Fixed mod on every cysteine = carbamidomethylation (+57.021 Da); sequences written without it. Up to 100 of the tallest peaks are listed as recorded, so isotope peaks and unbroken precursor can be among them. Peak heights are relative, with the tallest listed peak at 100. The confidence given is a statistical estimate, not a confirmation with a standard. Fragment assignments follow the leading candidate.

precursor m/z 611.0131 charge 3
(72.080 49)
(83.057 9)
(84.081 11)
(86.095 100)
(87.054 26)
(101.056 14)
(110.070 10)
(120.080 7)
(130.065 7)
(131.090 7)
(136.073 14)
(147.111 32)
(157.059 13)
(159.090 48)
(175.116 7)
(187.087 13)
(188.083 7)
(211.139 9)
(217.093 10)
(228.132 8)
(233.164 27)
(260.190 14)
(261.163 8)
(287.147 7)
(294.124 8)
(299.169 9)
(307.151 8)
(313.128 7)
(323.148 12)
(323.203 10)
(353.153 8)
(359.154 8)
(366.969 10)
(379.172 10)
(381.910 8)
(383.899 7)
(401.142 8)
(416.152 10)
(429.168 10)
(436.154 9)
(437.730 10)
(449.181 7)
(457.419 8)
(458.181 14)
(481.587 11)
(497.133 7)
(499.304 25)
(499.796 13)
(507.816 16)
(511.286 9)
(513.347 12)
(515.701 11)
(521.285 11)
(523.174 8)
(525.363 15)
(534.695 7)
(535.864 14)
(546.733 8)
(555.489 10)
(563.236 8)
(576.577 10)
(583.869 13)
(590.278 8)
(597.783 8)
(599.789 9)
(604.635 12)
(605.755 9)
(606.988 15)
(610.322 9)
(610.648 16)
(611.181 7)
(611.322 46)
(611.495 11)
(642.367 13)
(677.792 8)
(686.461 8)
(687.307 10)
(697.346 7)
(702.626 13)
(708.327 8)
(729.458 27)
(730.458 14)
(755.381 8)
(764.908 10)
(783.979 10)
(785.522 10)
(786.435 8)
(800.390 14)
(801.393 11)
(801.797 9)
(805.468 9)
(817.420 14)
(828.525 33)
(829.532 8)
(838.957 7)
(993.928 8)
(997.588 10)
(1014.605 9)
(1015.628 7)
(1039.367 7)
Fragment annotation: 147.11 y1, 729.46 y6, 828.53 y7, 1014.61 y8, 507.82 y8^2+, 261.16 b2, 817.42 b7, 786.44 b13^2+, 997.59 y8-NH3, 499.30 y8-NH3^2+, 687.31 b6-NH3, 800.39 b7-NH3, 233.16 a2, 72.08 immonium V, 84.08 immonium K-NH3, 86.10 immonium L/I, 87.05 immonium N, 120.08 immonium F, 159.09 immonium W, 730.46 y6 13C, 801.39 b7-NH3 13C, 829.53 y7 13C
What it could be:
1) IFNTNNLWVNLK[Carbamyl]AIK: 0.30
2) IFNTNNLWVNLKAIK[Carbamyl]: 0.10
Positional isomers that this scan does not fully resolve.
Neutral mass: 1830.017 Da

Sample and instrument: The sample derives from Morus alba. The sample: material: suspension culture cells; extract: total protein, phenol extraction, tryptic digest. The protease here was trypsin. Precursors were fragmented using CID; instrument: 6550 iFunnel Q-TOF LC/MS.